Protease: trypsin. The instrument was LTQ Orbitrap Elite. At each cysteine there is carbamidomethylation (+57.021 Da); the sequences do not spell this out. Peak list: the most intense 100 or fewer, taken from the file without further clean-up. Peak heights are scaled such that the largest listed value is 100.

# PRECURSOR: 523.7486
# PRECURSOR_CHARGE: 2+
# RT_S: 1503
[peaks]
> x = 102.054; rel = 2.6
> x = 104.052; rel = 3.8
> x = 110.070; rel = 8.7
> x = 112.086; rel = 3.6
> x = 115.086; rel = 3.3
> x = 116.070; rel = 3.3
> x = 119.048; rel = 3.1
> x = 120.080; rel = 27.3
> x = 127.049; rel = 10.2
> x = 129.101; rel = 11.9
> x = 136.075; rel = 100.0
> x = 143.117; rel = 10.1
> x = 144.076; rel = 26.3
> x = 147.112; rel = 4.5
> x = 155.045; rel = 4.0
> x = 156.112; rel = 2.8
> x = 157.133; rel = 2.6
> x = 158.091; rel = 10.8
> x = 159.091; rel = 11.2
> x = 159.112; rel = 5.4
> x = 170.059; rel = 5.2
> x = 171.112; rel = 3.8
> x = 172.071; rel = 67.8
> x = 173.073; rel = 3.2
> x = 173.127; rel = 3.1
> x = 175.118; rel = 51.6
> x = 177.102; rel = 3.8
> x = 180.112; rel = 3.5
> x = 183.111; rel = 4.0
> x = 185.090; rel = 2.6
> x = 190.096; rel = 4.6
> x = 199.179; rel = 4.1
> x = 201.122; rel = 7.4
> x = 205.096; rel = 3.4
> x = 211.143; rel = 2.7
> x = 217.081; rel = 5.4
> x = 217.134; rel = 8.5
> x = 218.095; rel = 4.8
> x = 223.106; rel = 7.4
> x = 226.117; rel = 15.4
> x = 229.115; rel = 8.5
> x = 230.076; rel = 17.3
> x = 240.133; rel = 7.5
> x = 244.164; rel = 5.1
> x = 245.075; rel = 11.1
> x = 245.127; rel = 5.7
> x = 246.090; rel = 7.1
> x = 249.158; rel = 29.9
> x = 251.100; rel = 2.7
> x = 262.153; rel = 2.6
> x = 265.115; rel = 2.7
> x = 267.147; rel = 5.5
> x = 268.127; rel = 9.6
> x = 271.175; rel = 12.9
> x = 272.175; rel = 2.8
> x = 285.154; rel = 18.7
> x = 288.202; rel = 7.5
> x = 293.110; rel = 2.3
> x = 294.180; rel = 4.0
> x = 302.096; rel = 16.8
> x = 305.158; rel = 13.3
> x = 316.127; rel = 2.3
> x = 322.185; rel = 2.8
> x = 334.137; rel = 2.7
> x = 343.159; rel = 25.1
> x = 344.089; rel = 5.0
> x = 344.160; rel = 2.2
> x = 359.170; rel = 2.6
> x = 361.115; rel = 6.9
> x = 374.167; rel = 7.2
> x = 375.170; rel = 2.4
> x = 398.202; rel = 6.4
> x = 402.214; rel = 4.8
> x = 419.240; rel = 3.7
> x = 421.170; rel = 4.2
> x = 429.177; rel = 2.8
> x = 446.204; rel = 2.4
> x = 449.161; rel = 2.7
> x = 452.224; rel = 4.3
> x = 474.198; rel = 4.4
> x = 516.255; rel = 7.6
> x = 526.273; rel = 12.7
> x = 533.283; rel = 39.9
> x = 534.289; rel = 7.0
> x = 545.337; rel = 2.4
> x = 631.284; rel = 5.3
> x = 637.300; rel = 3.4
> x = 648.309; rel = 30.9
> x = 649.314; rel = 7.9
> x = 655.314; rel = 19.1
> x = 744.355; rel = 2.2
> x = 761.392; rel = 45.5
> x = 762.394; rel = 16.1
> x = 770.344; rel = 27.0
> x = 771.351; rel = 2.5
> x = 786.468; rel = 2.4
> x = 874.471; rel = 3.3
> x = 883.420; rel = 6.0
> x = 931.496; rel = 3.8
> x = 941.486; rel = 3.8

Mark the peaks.
imm. E = 102.054; imm. R-NH3 = 112.086; imm. F = 120.080; imm. Y = 136.075; y1-NH3 = 158.091; y1 = 175.118; a2 = 249.158; internal-DEG = 302.096; y2-NH3 = 305.158; internal-EGF-H2O = 316.127; y2 = 322.185; internal-EGF = 334.137; b3-H2O = 374.167; b3-H2O isotope = 375.170; internal-DEGF = 449.161; y3-NH3 = 452.224; y4 = 526.273; y5-H2O = 637.300; y5 = 655.314; y6 = 770.344; y6 isotope = 771.351; y7 = 883.420

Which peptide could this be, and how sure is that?
YIDEGFFR
Confidence: near certain, 99%

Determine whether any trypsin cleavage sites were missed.
None.